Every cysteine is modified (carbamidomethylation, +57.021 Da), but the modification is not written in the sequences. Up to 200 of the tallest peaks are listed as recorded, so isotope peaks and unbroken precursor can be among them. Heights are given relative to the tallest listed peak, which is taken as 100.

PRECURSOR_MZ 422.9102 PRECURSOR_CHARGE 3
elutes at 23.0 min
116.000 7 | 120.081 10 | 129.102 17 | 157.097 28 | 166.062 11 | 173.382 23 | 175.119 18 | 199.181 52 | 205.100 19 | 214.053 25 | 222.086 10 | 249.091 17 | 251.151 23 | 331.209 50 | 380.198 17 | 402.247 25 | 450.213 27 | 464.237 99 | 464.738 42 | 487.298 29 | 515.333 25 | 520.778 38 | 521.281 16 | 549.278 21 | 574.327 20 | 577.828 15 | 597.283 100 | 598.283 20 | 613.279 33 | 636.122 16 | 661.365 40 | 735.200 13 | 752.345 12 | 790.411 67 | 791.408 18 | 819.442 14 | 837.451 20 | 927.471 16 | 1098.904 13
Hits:
#1 LLIHQ(+0.98)SSGVGVR, probability 99%
Precursor error: -0.3 ppm; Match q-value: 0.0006; Protein's organism: Ferrimicrobium acidiphilum
Annotated peaks: 175.119 [y1 +R], 331.209 [y3 +GV], 487.298 [y5 +GV], 574.327 [y6 +S], 661.365 [y7 +S], 790.411 [y8 +Q(+0.98)], 927.471 [y9 +H], 464.237 [y9++], 520.778 [y10++ +I], 837.451 [b8], 819.442 [b8-H2O], 199.181 [a2], 129.102 [int GV-CO], 157.097 [int GV], 251.151 [int IH], 464.738 [y9++ iso1], 521.281 [y10++ iso1], 791.408 [y8 iso1]

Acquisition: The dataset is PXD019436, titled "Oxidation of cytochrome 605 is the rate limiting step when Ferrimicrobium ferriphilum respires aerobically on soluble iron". The sample originates from Ferrimicrobium acidiphilum DSM 19497. Sample details: strain: DSM 19497; material: cells. Protein digestion was performed with trypsin. MS instrument: Orbitrap Fusion | fragmentation: HCD.